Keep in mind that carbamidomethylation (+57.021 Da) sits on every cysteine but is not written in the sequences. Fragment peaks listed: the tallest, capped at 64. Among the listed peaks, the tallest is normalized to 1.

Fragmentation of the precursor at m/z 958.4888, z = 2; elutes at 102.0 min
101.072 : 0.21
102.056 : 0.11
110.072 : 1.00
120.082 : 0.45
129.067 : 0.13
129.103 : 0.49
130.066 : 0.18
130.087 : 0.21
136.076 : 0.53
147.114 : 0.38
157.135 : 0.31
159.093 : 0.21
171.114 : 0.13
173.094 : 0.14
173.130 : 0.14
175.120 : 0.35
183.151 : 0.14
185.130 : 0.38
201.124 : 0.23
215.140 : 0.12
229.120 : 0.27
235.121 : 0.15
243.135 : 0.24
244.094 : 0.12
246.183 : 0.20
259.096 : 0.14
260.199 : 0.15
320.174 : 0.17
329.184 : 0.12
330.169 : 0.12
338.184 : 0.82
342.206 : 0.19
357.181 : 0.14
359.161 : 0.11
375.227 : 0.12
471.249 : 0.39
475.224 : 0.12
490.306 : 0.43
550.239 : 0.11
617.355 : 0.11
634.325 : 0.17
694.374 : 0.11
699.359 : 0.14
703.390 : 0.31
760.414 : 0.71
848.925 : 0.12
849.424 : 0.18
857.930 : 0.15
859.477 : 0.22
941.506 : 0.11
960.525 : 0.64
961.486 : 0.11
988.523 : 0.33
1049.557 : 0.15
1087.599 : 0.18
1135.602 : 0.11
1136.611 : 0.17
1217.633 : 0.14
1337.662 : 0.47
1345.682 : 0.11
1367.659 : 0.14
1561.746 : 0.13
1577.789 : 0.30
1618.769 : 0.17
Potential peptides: {"AIIGSEEEVEVGPGQFVR": "high"}
Modified residues: none | Chemical formula: C84H134N22O29 | Backbone bonds with an ion: 11 of 17 | Taxon: Candida albicans | Neutral mass: 1914.963 Da
Explained peaks: 760.414 = y7, 120.082 = imm(F), 185.130 = b2, 175.120 = y1, 988.523 = y9, 157.135 = a2, 703.390 = y6, 859.477 = y8, 101.072 = imm(Q), 1087.599 = y10, 1618.769 = y15, 857.930 = y16-NH3^2, 1367.659 = b14, 1561.746 = y14, 1345.682 = y12, 102.056 = imm(E)

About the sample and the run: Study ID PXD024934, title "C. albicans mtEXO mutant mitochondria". The biological material was derived from Candida albicans. Isolated mitochondria; filter-aided sample preparation with trypsin digestion on 30 kDa spin filters; LC-MS/MS on an LTQ Orbitrap Elite. Sample conditions: material: isolated mitochondria; extract: FASP trypsin digest. The proteins underwent trypsin digestion. Instrument: LTQ Orbitrap Elite (fragmentation by HCD).